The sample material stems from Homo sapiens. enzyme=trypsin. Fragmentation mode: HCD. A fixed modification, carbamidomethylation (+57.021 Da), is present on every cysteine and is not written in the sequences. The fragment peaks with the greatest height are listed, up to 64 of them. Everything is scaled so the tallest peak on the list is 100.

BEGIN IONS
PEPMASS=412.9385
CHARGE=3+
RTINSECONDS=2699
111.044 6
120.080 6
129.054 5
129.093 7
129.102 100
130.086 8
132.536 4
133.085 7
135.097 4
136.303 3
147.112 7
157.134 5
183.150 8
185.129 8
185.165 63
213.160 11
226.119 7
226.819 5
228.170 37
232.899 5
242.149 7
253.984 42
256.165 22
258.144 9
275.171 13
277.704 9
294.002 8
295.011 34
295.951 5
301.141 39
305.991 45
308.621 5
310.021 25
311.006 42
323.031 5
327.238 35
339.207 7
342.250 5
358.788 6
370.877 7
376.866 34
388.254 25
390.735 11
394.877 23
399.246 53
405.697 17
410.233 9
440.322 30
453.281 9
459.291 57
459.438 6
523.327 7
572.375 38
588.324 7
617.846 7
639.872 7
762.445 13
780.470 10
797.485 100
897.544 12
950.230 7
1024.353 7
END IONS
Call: LVKVPQLALQK, secure
Explained intensity: 49%
Protein: Leucine-rich repeat neuronal protein 1 (LRRN1, Q6UXK5)
Location: 251-261
Organism: Homo sapiens
Observed mass: 1235.794 Da
Identified fragments: y1-H2O (129.102); y1-NH3 (130.086); y1 (147.112); a2 (185.165); b2 (213.160); y2-NH3 (258.144); y2 (275.171); internal-VKV (327.238); y3 (388.254); y7-NH3^2 (390.735); y7^2 (399.246); b4 (440.322); internal-KVPQ (453.281); y4 (459.291); y5 (572.375); y7 (797.485)